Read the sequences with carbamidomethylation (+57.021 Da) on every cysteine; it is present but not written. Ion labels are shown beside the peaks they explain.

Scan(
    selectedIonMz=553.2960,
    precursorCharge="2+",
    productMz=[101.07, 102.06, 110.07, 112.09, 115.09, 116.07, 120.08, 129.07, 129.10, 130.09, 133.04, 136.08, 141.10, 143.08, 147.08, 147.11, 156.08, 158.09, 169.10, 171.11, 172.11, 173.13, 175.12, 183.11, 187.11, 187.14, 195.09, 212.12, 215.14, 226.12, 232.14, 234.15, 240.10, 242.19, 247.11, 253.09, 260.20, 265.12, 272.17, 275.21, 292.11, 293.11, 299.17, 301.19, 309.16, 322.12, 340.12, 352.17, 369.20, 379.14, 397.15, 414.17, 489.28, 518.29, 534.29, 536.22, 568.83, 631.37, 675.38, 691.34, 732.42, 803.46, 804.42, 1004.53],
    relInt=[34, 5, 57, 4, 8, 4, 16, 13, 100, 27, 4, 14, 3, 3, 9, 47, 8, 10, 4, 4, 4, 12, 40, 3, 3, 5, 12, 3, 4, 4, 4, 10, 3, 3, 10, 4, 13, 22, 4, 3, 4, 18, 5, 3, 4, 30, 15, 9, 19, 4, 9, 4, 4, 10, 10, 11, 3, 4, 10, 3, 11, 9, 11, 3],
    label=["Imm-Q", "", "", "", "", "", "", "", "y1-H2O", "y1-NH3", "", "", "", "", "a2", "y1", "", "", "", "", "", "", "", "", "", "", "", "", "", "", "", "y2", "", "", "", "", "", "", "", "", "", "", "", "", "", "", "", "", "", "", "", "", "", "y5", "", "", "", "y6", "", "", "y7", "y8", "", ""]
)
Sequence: SSQATLGQVSK
Match confidence: 0.99
Chemical formula: C45H80N14O18 | Theoretical neutral mass: 1104.5775 Da | Precursor mass error: -0.0 ppm | Share of listed intensity explained: 35% | Species: Neurospora crassa | Neutral mass: 1104.577 Da | Order not shown by the fragments: S1-Q3, G7-V9

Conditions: Material from Neurospora crassa was analysed. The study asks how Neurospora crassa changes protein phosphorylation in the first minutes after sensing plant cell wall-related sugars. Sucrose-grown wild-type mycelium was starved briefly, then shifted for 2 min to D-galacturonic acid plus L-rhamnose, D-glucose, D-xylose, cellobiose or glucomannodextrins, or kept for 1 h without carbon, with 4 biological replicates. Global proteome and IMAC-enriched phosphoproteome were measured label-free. Sample details: strain: FGSC 2489; genotype: wild type; medium: Vogel's salts, pre-grown on 2% sucrose; treatment: D-galacturonic acid + L-rhamnose; dose: 1 mM each; time: 2 minute. The sample was digested using trypsin. The mass spectrometer used for acquisition was Q Exactive.